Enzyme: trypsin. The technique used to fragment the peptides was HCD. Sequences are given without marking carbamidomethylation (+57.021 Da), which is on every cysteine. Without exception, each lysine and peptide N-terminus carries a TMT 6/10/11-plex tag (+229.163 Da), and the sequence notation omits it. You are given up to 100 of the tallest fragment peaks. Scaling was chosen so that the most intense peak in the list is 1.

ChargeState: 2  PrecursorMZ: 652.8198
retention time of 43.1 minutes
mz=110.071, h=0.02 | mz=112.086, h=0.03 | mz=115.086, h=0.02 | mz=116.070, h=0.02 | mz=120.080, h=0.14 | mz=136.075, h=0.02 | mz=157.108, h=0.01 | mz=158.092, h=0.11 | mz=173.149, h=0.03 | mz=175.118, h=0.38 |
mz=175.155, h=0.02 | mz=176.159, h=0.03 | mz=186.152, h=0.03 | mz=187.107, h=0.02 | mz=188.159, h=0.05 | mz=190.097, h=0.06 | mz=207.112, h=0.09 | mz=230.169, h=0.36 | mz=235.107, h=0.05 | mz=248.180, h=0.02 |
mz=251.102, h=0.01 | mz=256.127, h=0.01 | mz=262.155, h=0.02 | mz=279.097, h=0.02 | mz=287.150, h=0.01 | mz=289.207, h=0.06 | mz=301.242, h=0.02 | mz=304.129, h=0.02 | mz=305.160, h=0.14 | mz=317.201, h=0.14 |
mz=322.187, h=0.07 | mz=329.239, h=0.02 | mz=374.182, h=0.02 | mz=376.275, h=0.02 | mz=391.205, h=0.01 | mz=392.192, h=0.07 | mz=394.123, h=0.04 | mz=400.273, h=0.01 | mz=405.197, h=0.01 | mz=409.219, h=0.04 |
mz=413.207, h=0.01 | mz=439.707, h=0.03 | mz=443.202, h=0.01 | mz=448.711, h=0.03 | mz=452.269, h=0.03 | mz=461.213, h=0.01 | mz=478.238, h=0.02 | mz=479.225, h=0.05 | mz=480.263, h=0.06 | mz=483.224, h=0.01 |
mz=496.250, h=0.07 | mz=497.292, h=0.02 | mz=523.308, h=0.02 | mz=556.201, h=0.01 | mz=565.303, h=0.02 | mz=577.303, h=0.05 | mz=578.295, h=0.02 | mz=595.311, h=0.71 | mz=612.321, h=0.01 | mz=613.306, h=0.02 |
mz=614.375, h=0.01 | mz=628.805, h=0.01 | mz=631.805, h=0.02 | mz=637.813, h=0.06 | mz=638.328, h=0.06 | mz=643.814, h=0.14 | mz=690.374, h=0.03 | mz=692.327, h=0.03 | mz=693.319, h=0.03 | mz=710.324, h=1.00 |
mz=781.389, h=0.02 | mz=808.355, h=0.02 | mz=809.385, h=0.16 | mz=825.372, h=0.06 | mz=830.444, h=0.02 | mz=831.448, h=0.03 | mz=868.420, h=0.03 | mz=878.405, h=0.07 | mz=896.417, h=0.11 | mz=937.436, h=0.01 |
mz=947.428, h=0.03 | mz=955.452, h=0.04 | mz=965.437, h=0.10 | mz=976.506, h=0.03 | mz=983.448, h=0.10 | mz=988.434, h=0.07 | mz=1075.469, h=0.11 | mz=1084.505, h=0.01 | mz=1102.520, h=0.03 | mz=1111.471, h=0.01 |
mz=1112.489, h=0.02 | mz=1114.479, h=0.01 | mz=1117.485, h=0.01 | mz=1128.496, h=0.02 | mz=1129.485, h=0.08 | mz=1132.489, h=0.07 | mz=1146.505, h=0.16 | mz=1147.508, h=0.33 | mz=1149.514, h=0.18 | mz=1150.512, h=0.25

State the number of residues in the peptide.
9 residues.

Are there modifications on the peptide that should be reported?
No modifications to list.

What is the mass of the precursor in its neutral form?
1303.625 Da, where the mass equals 2 times (m/z − 1.00728).

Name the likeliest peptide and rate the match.
SYDDVSSFR
Certainty: 0.99

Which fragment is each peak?
175.118	y1 +R
322.187	y2 +F
409.219	y3 +S
496.250	y4 +S
825.372	y7 +DDV
988.434	y8 +Y
317.201	b1 +S
480.263	b2 +Y
710.324	b4 +DD
809.385	b5 +V
896.417	b6 +S
983.448	b7 +S
157.108	y1-H2O
158.092	y1-NH3
305.160	y2-NH3
391.205	y3-H2O
392.192	y3-NH3
478.238	y4-H2O
479.225	y4-NH3
577.303	y5-H2O
578.295	y5-NH3
692.327	y6-H2O
693.319	y6-NH3
878.405	b6-H2O
965.437	b7-H2O
289.207	a1
452.269	a2
781.389	a5
868.420	a6
955.452	a7
643.814	precursor-H2O^2
187.107	int VS
207.112	int SF-CO
235.107	int SF
251.102	int YD-CO
279.097	int YD
394.123	int YDD
112.086	Imm-R-NH3
120.080	Imm-F
136.075	Imm-Y
230.169	tag ion